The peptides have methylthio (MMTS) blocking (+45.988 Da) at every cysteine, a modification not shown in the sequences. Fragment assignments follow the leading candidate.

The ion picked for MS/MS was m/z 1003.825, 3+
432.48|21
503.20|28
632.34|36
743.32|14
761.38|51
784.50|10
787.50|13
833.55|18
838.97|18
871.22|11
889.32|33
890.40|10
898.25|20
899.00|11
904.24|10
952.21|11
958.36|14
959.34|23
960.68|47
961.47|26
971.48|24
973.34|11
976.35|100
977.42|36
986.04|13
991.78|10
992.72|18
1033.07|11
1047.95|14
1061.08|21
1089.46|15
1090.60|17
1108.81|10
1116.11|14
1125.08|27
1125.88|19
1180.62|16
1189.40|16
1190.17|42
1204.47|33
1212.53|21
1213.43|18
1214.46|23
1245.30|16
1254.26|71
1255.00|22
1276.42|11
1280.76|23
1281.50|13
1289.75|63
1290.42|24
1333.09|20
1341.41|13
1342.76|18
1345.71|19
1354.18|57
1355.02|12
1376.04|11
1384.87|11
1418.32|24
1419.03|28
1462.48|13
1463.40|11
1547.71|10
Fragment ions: 503.20: y4 | 761.38: y6 +EE | 889.32: y7 +Q | 976.35: y8 +S | 1089.46: y9 +I | 1204.47: y10 +D | 1462.48: y12 +EE | 1341.41: y23²⁺ | 1384.87: y24²⁺ +S | 1547.71: b14 | 838.97: b15²⁺ +E | 1061.08: b19²⁺ | 1125.08: b20²⁺ +Q | 1254.26: b22²⁺ +EE | 1289.75: b23²⁺ +A | 1354.18: b24²⁺ +E | 1418.32: b25²⁺ +Q | 958.36: y8-H2O | 959.34: y8-NH3 | 1245.30: b22-H2O²⁺ | 1280.76: b23-H2O²⁺ | 632.34: y5 or b6 | 743.32: y6-H2O or b7-NH3 | 1189.40: y20²⁺ or b21²⁺ | 890.40: y7 isotope | 977.42: y8 isotope | 1463.40: y12 isotope
Putative peptide: LQSFGVKPILDYSVEEDISQEEAEQR
Confidence in the match: 0.99
Modified residues: none | Theoretical neutral mass: 3008.4615 Da | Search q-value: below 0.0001 | Protein: Proline dehydrogenase (BEMITA_LOCUS10364, A0A9P0CGK2) | Location: 152-177

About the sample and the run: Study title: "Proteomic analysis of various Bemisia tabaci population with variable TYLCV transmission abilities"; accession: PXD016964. organism=Bemisia tabaci. The enzyme used for digestion was trypsin. Instrument used: LTQ Orbitrap Velos. Expect fragment mass errors of up to 0.5 m/z.